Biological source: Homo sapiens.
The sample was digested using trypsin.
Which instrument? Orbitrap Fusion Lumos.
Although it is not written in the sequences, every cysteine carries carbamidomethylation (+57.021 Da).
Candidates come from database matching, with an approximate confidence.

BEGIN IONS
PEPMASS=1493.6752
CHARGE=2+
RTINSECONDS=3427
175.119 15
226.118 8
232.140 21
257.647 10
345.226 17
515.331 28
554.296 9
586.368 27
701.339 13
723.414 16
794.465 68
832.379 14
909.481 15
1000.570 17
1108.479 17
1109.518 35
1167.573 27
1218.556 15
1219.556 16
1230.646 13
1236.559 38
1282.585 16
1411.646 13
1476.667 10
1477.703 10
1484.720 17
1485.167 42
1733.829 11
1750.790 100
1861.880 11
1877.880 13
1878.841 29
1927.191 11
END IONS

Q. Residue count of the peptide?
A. The peptide has 26 residues.

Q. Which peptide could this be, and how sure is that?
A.
1. SLNKEEMEFQPNQEDEEDAHAGIIGR | 0.99

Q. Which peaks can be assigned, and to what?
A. 175.119 is y1, 232.140 is y2, 345.226 is y3, 515.331 is y5, 586.368 is y6, 723.414 is y7, 794.465 is y8, 909.481 is y9, 1167.573 is y11, 1282.585 is y12, 1411.646 is y13, 1750.790 is y16, 1878.841 is y17, 701.339 is b6, 832.379 is b7, 1108.479 is b9, 1236.559 is b10, 554.296 is b5-H2O, 1218.556 is b10-H2O, 1485.167 is precursor-NH3++, 226.118 is QP internal, 1219.556 is b10-H2O isotope